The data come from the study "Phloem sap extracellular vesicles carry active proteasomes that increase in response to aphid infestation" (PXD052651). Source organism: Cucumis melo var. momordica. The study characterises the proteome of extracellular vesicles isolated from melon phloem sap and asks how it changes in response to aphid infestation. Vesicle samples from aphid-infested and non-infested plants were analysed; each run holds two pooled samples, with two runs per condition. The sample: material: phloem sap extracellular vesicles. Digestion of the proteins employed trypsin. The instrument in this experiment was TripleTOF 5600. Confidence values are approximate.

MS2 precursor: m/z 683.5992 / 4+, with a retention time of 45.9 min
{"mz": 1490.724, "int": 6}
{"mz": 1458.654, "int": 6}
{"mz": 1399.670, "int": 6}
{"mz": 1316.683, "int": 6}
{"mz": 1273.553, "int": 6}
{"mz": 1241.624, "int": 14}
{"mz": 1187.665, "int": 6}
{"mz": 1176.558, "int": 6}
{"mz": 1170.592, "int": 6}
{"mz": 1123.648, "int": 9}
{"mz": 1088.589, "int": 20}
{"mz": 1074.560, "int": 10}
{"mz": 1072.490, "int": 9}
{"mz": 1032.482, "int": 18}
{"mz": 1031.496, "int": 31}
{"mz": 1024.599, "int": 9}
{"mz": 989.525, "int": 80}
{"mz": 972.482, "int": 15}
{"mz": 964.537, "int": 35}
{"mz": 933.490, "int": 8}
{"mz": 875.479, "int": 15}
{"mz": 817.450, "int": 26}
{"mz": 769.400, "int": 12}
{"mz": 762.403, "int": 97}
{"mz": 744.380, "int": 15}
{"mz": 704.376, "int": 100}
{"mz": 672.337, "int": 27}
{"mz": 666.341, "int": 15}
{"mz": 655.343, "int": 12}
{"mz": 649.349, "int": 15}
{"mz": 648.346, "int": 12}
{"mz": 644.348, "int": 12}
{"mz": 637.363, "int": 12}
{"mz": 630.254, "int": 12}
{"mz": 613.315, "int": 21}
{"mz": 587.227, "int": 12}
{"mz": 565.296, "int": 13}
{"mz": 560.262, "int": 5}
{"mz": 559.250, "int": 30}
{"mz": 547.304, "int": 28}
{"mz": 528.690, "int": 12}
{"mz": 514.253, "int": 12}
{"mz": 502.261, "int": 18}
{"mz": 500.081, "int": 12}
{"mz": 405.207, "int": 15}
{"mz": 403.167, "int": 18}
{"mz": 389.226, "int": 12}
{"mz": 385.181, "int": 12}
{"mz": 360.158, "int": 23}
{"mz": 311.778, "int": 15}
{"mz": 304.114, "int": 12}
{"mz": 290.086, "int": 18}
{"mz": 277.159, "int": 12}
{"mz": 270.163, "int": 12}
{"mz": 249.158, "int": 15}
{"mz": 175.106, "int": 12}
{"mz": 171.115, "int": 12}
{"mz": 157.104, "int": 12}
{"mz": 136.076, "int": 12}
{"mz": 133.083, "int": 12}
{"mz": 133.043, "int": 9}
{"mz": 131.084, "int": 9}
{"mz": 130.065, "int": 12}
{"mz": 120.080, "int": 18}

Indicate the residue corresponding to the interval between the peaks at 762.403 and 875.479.
With a residue mass of 113.084, leucine or isoleucine (L/I) matches the gap of 113.076.

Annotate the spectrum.
120.080,imm. F
133.043,imm. C(cam)
304.114,int SSE
360.158,int PFD
403.167,int IC[+57.0215]E
514.253,int PISSE
547.304,y(4)
559.250,b(5)
644.348,a(6)
648.346,y(5)
672.337,b(6)
744.380,y(7)-H2O
762.403,y(7)
769.400,b(7)
875.479,y(8)
972.482,y(10)-NH3
989.525,y(10)
1031.496,b(9)
1088.589,y(11)
1187.665,y(12)
1241.624,b(11)
1316.683,y(13)

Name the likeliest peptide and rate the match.
* VGIC[+57.0215]ELPFDPISSEVVGGIGGTC[+57.0215]VIR, probability 0.99

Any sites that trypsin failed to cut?
It has none.

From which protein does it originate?
Glutathione reductase (E5676_scaffold434G002600, A0A5A7U178), residues 48 to 73.